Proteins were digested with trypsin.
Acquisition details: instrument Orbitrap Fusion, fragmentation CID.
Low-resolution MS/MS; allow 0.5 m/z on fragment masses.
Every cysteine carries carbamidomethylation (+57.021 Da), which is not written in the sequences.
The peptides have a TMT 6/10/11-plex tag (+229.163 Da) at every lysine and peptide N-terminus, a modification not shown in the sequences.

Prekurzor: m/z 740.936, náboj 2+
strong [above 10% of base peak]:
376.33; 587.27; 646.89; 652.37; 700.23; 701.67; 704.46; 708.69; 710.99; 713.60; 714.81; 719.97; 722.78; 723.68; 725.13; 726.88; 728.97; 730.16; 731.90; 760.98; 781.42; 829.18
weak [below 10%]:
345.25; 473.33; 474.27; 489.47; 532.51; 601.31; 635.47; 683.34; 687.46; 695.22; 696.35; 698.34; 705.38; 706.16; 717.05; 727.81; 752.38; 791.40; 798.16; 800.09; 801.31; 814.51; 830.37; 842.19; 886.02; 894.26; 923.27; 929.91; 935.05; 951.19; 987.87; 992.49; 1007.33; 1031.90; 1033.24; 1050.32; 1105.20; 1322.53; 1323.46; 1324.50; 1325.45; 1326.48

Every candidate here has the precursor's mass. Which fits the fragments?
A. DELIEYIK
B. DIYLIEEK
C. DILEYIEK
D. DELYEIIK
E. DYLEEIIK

It is A, DELIEYIK.

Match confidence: very high, 99%
Labelled peaks:
mz,ion
376.33,y1
489.47,y2
652.37,y3
781.42,y4
894.26,y5
345.25,b1
474.27,b2
587.27,b3
700.23,b4
829.18,b5
992.49,b6
635.47,y3-NH3
731.90,p-H2O++
830.37,b5 isotope